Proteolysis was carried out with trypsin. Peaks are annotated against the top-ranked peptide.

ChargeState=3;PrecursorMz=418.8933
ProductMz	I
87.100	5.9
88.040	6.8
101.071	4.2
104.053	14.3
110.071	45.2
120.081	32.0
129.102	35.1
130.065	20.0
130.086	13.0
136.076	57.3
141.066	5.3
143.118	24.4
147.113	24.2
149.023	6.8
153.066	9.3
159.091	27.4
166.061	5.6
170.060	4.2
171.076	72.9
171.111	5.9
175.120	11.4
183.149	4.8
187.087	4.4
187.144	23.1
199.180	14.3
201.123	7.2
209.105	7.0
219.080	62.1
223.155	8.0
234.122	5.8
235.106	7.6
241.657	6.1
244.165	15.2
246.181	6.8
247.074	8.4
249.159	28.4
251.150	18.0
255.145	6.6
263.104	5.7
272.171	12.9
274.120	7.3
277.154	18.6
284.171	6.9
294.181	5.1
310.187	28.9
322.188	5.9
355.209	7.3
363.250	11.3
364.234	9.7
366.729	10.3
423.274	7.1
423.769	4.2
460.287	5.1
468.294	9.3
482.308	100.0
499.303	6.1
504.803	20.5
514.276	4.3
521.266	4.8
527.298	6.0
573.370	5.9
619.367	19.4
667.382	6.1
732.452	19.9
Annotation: y1 +R 175.120, y2 +P 272.171, y4 +PL 482.308, y4++ 241.657, y5 +H 619.367, y5++ 310.187, y6 +L 732.452, y6++ 366.729, y7++ +I 423.274, y8++ +Y 504.803, b2 +DM 247.074, y2-NH3 255.145, a1 88.040, a2 219.080, int. LH-CO 223.155, int. YI-CO 249.159, int. LH 251.150, int. YI 277.154, int. ILH 364.234, int. YILH 527.298, imm. M 104.053, imm. H 110.071, imm. Y 136.076
Putative peptide: DMYILHPLPR
Match confidence: almost certain, 99%
Modified residues: none
Elemental formula: C58H91N15O14S
Monoisotopic mass: 1253.6591 Da
Error: -0.8 ppm
Precursor neutral mass: 1253.658 Da
Residues whose order the peaks leave open: D1-M2, P7-L8